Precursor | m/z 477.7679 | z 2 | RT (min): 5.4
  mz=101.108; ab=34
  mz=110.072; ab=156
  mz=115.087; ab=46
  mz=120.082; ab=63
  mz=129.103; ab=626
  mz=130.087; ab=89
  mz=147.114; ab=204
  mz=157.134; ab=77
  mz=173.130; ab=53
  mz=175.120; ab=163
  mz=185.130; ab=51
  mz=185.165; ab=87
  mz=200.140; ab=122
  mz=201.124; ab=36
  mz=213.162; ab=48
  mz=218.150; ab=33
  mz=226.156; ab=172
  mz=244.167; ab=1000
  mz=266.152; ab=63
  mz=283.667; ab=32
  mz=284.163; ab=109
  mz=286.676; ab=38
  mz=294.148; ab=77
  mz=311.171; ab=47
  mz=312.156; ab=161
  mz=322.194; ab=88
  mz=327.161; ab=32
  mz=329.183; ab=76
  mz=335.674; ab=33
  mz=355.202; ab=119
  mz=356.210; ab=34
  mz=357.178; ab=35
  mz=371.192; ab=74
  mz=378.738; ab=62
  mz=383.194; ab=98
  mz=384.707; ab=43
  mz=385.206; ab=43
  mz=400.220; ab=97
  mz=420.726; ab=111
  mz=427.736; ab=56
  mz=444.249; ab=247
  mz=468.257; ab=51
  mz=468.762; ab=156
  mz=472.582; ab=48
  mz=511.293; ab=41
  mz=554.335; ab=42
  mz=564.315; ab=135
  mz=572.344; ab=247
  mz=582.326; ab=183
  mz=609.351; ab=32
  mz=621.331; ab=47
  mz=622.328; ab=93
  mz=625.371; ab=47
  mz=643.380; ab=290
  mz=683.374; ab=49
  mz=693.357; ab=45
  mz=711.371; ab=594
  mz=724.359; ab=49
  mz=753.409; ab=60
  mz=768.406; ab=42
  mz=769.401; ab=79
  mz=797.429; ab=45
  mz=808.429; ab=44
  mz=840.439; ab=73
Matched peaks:
  101.108 immonium K
  129.103 y1-H2O+
  130.087 y1-NH3+
  147.114 y1+
  157.134 int IA-CO
  173.130 int SI-CO
  185.130 int IA
  200.140 int AK
  201.124 int SI
  226.156 y2-H2O+
  244.167 y2+
  284.163 a3+
  286.676 y5++
  294.148 b3-H2O+
  311.171 int KAE-H2O
  312.156 b3+
  322.194 y6++
  329.183 int KAE
  355.202 y3-H2O+
  378.738 y7++
  383.194 b4+
  400.220 int AKAE
  444.249 y4+
  468.762 prec-H2O++
  511.293 b5+
  554.335 y5-H2O+
  564.315 b6-H2O+
  572.344 y5+
  582.326 b6+
  625.371 y6-H2O+
  643.380 y6+
  683.374 a7+
  693.357 b7-H2O+
  711.371 b7+
  808.429 b8+
Matches:
  [-18.0106]-ESIAKAEPK, probability 70%
Neutral mass: 953.521 Da

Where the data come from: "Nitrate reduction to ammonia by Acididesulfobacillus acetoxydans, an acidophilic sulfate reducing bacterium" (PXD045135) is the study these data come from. Source organism: Acididesulfobacillus acetoxydans. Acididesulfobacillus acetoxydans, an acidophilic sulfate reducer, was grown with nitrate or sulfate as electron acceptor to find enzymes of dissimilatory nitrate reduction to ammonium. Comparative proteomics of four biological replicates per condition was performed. Sample conditions: strain: DSM 29876; material: cells; medium: anoxic basal medium with glycerol and yeast extract; time: mid-exponential phase; treatment: nitrate as electron acceptor (20 mM nitrate). Digestion enzyme: trypsin. Fragmentation was carried out by HCD, with Orbitrap Exploris 480 as the instrument.